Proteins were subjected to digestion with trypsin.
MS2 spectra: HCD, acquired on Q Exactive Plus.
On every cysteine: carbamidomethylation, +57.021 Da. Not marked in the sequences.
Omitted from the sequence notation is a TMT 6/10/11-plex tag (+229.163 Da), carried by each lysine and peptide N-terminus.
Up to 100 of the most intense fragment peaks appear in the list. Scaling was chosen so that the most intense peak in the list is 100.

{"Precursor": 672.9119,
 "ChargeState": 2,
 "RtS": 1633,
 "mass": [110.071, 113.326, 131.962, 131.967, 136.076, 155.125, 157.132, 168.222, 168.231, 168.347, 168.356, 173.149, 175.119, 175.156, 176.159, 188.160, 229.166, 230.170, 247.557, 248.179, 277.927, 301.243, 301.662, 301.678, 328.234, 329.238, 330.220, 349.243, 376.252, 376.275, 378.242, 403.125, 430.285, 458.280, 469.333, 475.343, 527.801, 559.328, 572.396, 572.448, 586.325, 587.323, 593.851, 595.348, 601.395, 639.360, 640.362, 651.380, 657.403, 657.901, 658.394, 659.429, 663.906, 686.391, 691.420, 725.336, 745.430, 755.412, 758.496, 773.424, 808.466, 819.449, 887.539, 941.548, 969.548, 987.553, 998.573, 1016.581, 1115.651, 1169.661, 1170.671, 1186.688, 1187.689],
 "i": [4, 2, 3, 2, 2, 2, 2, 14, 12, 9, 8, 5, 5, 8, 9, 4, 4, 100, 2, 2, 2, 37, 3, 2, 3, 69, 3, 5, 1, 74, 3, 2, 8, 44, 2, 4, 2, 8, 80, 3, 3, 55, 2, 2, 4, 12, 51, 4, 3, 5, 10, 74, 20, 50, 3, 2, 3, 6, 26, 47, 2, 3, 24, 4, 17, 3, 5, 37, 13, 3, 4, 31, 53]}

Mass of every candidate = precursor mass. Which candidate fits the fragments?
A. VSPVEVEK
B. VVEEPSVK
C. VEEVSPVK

VEEVSPVK (C).

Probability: 0.99
Assignments: cleaved tag 230.170 | a1 301.243 | b1 329.238 | y4²⁺ 330.220 | y1 376.275 | a2 430.285 | b2 458.280 | y2 475.343 | a3 559.328 | y3 572.396 | b3 587.323 | a4 658.394 | y4 659.429 | precursor-H2O²⁺ 663.906 | b4 686.391 | a5 745.430 | b5-H2O 755.412 | y5 758.496 | b5 773.424 | y6 887.539 | a7 941.548 | b7 969.548 | y7-H2O 998.573 | y7 1016.581